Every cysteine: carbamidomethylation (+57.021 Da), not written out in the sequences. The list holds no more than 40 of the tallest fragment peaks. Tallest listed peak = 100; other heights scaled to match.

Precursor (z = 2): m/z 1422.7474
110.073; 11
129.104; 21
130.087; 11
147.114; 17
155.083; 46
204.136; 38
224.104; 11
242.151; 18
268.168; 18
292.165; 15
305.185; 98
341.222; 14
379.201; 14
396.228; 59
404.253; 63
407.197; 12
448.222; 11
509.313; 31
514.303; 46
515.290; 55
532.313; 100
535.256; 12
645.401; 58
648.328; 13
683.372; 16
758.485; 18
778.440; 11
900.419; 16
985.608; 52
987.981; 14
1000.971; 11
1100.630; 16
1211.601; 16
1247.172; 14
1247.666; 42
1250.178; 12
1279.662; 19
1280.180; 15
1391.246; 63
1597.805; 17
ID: ISSPGLQLWTHYDVM(ox)DNLLIQVTGK (confidence 0.90)
Modifications: oxidation on M15; Elemental formula: C128H202N32O39S; Theoretical neutral mass: 2843.4528 Da; Error: +9.7 ppm; Intensity explained: 77%; Protein: tRNA wybutosine-synthesizing protein 5 (TYW5, A2RUC4); Residues: 150-174; Taxon: Homo sapiens; Residues the ladder does not order: I1-Q7, L8-V14, N17-L18
Fragment annotation:
110.073; 11 Imm-H
129.104; 21 y1-H2O
130.087; 11 y1-NH3
147.114; 17 y1
155.083; 46 internal-PG
204.136; 38 y2
224.104; 11 unassigned
242.151; 18 internal-LQ
268.168; 18 internal-PGL
292.165; 15 unassigned
305.185; 98 y3
341.222; 14 internal-NLL
379.201; 14 unassigned
396.228; 59 internal-PGLQ
404.253; 63 y4
407.197; 12 unassigned
448.222; 11 unassigned
509.313; 31 internal-PGLQL
514.303; 46 y5-H2O
515.290; 55 y5-NH3
532.313; 100 y5
535.256; 12 unassigned
645.401; 58 y6
648.328; 13 unassigned
683.372; 16 b7
758.485; 18 y7
778.440; 11 b8-H2O
900.419; 16 unassigned
985.608; 52 y9
987.981; 14 unassigned
1000.971; 11 unassigned
1100.630; 16 y10
1211.601; 16 unassigned
1247.172; 14 unassigned
1247.666; 42 y11
1250.178; 12 unassigned
1279.662; 19 unassigned
1280.180; 15 unassigned
1391.246; 63 unassigned
1597.805; 17 b14

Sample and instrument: The sample was sourced from Homo sapiens. enzyme=trypsin. Ion dissociation was performed by HCD.